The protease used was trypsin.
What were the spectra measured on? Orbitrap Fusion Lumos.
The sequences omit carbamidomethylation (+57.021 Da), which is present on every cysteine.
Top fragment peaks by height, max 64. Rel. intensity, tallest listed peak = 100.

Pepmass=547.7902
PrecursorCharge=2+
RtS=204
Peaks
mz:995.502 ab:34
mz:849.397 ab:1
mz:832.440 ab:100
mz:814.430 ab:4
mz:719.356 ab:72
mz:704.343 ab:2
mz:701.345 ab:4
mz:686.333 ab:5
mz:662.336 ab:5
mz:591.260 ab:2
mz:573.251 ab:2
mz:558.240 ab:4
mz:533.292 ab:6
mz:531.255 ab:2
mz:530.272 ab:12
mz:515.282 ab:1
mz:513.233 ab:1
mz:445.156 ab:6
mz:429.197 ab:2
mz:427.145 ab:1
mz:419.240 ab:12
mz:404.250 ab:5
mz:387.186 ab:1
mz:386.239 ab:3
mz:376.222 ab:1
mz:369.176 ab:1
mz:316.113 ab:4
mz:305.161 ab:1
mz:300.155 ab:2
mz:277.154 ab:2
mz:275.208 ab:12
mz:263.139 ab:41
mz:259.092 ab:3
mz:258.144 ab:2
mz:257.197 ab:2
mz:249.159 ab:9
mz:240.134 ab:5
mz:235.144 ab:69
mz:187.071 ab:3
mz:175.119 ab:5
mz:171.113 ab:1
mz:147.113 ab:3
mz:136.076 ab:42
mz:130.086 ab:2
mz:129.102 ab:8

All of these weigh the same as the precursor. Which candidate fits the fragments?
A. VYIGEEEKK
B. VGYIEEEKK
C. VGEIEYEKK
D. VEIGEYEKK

A, i.e. VYIGEEEKK. Matched b and y ion counts: 10 for A, 6 for B, 4 for C and 4 for D.

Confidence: 99%
Labelled peaks:
m/z 129.102: y1-H2O
m/z 130.086: y1-NH3
m/z 136.076: immonium Y
m/z 147.113: y1
m/z 171.113: int IG
m/z 187.071: int GE
m/z 235.144: a2
m/z 249.159: int YI-CO
m/z 257.197: y2-H2O
m/z 258.144: y4-H2O^2
m/z 259.092: int EE
m/z 263.139: b2
m/z 275.208: y2
m/z 277.154: int YI
m/z 300.155: int IGE
m/z 316.113: int GEE
m/z 369.176: int EEK-H2O
m/z 376.222: b3
m/z 386.239: y3-H2O
m/z 387.186: int EEK
m/z 404.250: y3
m/z 429.197: int IGEE
m/z 445.156: int GEEE
m/z 515.282: y4-H2O
m/z 533.292: y4
m/z 662.336: y5
m/z 701.345: y6-H2O
m/z 719.356: y6
m/z 814.430: y7-H2O
m/z 832.440: y7
m/z 995.502: y8